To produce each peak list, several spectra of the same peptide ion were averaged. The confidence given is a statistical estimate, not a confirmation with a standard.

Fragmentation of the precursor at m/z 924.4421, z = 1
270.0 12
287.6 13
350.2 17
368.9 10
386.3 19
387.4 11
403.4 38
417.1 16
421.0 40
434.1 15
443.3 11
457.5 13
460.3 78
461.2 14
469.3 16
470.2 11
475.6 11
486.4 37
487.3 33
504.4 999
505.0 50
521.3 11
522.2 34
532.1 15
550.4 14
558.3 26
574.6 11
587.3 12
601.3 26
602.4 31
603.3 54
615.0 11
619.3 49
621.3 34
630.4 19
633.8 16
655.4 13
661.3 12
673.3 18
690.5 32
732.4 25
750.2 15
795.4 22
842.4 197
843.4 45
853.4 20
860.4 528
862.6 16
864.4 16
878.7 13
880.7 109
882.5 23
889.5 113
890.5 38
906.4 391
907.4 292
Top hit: AYADTVER, probability 0.99
Modifications: none
Molecular formula: C39H61N11O15
Monoisotopic mass: 923.4349 Da
Explained intensity: 40%
From protein: Septum site-determining protein MinD (minD, P0AEZ3)
Protein positions: 238-245
Species: Escherichia coli
Ions assigned: 504.4 y4 or b5-H2O, 603.3 b6-H2O, 619.3 y5, 732.4 b7-H2O, 906.4 p-H2O

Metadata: The analysed material came from Escherichia coli. Fragmentation = CID. Fragment tolerance: 0.5 m/z.